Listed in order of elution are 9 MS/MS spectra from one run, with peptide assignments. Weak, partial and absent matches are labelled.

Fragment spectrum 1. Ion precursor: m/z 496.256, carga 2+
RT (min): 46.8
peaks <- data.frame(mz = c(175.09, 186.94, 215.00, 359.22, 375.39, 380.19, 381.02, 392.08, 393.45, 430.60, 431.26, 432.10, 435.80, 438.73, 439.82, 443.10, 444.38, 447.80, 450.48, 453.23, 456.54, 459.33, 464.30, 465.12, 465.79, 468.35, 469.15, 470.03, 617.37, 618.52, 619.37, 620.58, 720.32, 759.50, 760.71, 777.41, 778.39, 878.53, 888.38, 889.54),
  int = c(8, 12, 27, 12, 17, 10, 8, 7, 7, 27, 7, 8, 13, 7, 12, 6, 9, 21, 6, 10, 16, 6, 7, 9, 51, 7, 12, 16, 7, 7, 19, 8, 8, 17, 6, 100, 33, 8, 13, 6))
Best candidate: LTGTEDTVR
Confidence: 0.95
Close rivals: n/a
Explained peaks: 777.41 [y7], 778.39 [y7 isotope], 215.00 [b2], 619.37 [y5], 375.39 [y3], 759.50 [y7-H2O], 439.82 [y8 2+], 175.09 [y1], 878.53 [y8], 720.32 [y6], 617.37 [b6]

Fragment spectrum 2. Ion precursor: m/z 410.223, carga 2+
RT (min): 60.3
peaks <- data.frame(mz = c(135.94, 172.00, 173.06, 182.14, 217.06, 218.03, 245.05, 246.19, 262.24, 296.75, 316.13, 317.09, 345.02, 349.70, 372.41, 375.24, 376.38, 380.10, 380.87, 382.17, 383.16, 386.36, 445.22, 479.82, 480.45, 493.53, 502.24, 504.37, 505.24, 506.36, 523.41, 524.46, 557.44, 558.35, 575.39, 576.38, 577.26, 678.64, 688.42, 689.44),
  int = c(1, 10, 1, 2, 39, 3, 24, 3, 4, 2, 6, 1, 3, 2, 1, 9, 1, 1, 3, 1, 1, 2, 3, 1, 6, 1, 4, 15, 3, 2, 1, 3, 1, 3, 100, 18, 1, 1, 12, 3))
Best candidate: MLAELSR
Confidence: 0.85
Close rivals: n/a
Explained peaks: 575.39 [y5], 217.06 [a2], 245.05 [b2], 576.38 [y5 isotope], 504.37 [y4], 688.42 [y6], 375.24 [y3], 316.13 [b3], 262.24 [y2], 505.24 [y4 isotope], 345.02 [y6 2+], 445.22 [b4], 689.44 [y6 isotope], 376.38 [y3 isotope]

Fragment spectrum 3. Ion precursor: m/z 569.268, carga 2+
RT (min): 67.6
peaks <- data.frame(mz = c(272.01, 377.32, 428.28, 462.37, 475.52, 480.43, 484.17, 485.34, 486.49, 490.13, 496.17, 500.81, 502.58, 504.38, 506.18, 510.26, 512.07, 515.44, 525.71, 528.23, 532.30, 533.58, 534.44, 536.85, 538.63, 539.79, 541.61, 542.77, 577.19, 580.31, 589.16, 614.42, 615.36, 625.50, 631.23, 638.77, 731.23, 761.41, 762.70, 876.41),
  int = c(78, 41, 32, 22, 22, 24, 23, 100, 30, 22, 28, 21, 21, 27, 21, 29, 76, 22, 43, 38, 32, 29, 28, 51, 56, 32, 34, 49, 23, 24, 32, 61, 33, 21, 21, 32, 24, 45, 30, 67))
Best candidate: FNDFEGGVPR
Confidence: 0.95
Close rivals: n/a
Explained peaks: 485.34 [y5], 876.41 [y8], 614.42 [y6], 761.41 [y7], 615.36 [y6 isotope], 428.28 [y4], 486.49 [y5 isotope], 496.17 [a4 or y9 2+], 506.18 [b4-H2O]

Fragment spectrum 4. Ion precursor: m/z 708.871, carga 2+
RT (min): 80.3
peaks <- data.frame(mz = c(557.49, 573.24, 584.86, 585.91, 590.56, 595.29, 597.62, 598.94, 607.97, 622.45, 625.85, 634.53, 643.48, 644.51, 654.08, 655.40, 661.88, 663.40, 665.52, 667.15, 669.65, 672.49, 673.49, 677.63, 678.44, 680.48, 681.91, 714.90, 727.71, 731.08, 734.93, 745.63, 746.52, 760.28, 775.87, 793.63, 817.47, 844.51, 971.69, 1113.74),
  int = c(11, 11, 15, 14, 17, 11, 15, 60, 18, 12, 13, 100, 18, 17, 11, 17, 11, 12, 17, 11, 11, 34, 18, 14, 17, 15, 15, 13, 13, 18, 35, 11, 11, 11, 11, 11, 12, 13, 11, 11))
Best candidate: not identified

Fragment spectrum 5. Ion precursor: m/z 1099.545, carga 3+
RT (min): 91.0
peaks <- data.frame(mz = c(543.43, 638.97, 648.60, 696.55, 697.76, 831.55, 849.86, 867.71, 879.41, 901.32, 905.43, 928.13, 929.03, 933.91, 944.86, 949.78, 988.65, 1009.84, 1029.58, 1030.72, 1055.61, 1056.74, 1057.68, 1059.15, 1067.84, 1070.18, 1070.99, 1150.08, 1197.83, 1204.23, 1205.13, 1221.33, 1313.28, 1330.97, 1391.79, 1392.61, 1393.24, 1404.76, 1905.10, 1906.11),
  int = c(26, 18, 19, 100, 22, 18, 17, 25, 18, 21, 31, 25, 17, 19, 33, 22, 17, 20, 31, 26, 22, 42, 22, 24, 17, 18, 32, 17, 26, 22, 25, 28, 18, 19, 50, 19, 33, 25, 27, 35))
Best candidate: unidentified

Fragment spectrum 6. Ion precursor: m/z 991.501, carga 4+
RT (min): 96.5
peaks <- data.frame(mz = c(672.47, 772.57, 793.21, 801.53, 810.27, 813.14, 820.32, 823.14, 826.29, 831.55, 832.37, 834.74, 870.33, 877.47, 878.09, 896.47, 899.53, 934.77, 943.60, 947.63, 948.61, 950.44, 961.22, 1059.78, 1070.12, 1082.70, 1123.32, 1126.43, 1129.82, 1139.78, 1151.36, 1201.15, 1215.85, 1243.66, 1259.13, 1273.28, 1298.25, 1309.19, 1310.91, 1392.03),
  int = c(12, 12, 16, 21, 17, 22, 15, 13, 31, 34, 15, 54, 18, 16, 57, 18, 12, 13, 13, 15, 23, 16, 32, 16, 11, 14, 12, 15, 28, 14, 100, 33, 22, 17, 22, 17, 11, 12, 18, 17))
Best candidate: none found

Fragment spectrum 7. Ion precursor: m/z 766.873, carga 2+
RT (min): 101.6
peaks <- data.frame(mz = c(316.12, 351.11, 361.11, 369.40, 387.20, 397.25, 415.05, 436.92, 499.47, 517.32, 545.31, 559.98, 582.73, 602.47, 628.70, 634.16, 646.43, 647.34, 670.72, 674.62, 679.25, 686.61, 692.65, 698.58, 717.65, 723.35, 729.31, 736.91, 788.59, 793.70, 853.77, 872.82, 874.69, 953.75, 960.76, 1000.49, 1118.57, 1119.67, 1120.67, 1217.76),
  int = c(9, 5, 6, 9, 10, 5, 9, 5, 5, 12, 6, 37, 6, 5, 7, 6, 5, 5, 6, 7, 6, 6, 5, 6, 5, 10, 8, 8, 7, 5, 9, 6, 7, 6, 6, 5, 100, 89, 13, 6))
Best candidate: EDAVPFDLEGVWR
Confidence: 0.85
Close rivals: n/a
Explained peaks: 1118.57 [y9], 1119.67 [y9 isotope], 559.98 [y9 2+], 517.32 [y4], 387.20 [a4], 415.05 [b4], 316.12 [b3], 361.11 [y2], 1217.76 [y10], 646.43 [y5], 397.25 [b4-H2O]

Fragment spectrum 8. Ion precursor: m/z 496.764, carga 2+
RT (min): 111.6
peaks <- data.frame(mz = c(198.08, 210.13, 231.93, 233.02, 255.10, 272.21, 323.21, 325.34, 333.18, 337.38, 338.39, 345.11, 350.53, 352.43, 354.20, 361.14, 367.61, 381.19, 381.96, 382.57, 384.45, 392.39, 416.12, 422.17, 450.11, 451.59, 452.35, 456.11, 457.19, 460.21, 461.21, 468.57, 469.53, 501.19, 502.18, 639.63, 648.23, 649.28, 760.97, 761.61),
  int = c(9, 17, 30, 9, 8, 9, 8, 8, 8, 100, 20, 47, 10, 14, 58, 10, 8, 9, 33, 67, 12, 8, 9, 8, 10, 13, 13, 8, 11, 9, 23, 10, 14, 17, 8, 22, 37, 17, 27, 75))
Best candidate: (-17.03)-QLEFFIGR
Confidence: 0.40
Close rivals: n/a
Explained peaks: 354.20 [b3], 345.11 [y3], 648.23 [b5], 231.93 [y2], 501.19 [b4], 649.28 [b5 isotope]

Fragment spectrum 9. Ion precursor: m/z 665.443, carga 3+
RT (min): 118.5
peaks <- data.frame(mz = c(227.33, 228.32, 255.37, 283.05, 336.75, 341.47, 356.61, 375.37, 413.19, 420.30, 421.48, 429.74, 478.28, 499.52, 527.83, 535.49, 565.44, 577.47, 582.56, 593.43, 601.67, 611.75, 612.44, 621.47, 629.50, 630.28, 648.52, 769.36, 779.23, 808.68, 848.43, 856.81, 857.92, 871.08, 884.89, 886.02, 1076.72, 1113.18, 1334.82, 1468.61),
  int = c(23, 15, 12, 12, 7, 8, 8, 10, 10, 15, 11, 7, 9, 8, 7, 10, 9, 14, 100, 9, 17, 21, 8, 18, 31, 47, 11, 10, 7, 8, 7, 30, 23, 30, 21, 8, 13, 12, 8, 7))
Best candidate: unassigned

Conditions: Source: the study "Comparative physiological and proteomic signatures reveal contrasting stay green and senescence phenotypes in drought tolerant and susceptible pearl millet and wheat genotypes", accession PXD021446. Species in the dataset: Triticum aestivum and [Pennisetum] glaucum subsp. monodii. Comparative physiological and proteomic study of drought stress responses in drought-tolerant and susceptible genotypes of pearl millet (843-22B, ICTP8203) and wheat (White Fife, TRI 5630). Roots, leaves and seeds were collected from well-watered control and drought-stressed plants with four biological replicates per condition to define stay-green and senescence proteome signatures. SDS/phenol protein extraction, SDS-PAGE pre-fractionation, in-gel trypsin digestion; 1 µg peptides on EASY-Spray C18 50 cm column, 90 min gradient, nESI-MS/MS on LTQ Orbitrap Elite, top-20 CID data-dependent acquisition; NSAF label-free quantification. Sample details: extract: total protein, SDS-PAGE pre-fractionated, in-gel tryptic digest. Digestion enzyme: trypsin. MS2 spectra: CID, acquired on LTQ Orbitrap Elite. MS2 resolution: low (0.5 m/z tolerance).